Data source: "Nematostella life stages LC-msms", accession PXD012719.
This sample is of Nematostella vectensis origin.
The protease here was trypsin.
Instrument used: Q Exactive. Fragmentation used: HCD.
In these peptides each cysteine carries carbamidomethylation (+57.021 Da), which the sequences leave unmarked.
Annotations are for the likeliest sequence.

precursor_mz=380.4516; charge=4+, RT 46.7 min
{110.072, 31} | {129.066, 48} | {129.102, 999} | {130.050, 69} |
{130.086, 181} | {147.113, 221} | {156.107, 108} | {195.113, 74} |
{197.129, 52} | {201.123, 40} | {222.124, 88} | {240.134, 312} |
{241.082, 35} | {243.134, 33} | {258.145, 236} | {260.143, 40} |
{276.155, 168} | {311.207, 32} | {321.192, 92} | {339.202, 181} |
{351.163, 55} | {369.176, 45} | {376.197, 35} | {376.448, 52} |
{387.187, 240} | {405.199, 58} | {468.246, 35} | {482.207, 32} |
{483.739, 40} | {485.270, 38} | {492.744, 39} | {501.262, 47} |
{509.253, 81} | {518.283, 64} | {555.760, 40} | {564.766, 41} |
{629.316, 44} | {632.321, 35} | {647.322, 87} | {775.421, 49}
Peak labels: 129.102 y1-H2O | 130.086 y1-NH3 | 147.113 y1 | 240.134 b2-NH3 | 243.134 int(EI) | 258.145 y2-H2O | 260.143 int(MK) | 276.155 y2 | 339.202 b3-NH3 | 376.197 prec-NH3++++ | 376.448 prec-NH3++++ 13C | 387.187 y3-H2O | 405.199 y3 | 468.246 b4-NH3 | 485.270 b4 | 492.744 b8-NH3++ | 501.262 b8++ | 509.253 y8-NH3++ | 518.283 y4 | 629.316 y5-H2O | 647.322 y5 | 775.421 y6
Rank 1: QKVEQMKEIEEK [99%]
Modified residues: none; Calculated mass: 1517.7759 Da; Error: +0.9 ppm; Matched intensity: 77%; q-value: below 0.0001; Observed mass: 1517.777 Da; Residues the ladder does not order: Q1-E4, Q5-M6